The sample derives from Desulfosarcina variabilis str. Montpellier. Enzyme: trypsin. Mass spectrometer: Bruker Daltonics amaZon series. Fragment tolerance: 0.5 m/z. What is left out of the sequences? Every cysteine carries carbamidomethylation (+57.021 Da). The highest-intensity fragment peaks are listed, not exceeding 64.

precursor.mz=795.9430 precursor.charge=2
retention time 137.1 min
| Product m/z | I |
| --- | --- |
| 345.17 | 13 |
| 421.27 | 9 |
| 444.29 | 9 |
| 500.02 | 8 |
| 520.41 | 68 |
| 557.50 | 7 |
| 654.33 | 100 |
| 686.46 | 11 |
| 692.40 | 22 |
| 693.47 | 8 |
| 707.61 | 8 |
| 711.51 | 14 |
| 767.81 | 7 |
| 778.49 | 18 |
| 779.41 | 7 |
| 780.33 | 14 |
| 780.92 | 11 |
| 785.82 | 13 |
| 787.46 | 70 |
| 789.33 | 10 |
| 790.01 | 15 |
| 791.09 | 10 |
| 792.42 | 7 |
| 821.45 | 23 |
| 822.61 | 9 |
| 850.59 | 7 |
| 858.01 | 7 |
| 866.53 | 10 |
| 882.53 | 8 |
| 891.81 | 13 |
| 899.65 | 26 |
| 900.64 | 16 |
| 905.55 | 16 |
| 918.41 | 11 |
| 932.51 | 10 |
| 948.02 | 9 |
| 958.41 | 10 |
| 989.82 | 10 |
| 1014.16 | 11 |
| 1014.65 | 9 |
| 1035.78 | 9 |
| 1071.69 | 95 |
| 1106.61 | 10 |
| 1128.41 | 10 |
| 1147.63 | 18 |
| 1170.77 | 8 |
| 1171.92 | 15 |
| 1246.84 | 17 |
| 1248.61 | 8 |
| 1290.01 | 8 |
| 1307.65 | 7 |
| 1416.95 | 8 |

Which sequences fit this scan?
GIIHVGDNVEIVGIR [very high, 99%]

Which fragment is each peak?
  345.17 y3
  444.29 y4
  557.50 y5
  686.46 y6
  899.65 y8
  1014.65 y9
  1071.69 y10
  1170.77 y11
  1307.65 y12
  654.33 y12^2+
  421.27 b4
  520.41 b5
  692.40 b7
  905.55 b9
  1147.63 b11
  1246.84 b12
  1416.95 b14
  882.53 y8-NH3
  789.33 b8-NH3
  778.49 a8
  693.47 b7 isotope
  900.64 y8 isotope

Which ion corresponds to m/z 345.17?
m/z 345.17 is labelled y3, which refers to the last 3 residues (GIR), charge 1+.